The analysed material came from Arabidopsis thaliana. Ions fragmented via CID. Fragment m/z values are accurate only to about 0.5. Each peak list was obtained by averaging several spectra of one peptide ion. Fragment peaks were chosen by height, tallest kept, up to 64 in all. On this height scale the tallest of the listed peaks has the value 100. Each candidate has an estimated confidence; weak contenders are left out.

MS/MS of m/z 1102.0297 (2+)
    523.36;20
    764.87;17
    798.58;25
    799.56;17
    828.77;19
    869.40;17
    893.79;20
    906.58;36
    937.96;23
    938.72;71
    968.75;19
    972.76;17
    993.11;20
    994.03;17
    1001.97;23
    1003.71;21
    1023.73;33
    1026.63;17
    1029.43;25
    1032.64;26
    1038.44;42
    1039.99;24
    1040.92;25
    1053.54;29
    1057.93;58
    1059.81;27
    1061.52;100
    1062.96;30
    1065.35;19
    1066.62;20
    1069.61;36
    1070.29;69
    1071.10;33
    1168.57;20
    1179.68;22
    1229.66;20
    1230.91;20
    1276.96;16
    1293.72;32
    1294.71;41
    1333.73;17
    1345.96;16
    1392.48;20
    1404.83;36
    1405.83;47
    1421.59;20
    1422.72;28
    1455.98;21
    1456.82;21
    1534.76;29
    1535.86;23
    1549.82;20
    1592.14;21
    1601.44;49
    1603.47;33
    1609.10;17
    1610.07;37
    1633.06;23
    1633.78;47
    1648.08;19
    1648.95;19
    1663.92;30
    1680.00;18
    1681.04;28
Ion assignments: 523.36 (y_5), 798.58 (y_8 +GFA), 1032.64 (y_10 +YA), 1179.68 (y_11 +M(+15.99)), 1293.72 (y_12 +N), 1534.76 (y_14 +LQ), 938.72 (y_17 2+ +EVL), 1405.83 (b_12), 1610.07 (b_14 +GF), 1681.04 (b_15 +A), 893.79 (b_8-NH3), 1663.92 (b_15-NH3), 799.56 (y_8 isotope), 1535.86 (y_14 isotope)
Peptide: VLN(+0.98)EVLLQNM(+15.99)YAGFAGSM(+15.99)GR
Certainty: 0.45
Alternative assignments: VLNEVLLQN(+0.98)M(+15.99)YAGFAGSM(+15.99)GR, probability 0.40; VLNEVLLQ(+0.98)NM(+15.99)YAGFAGSM(+15.99)GR, probability 0.15
From protein: Lectin-like protein At3g16530 (At3g16530, Q9LK72)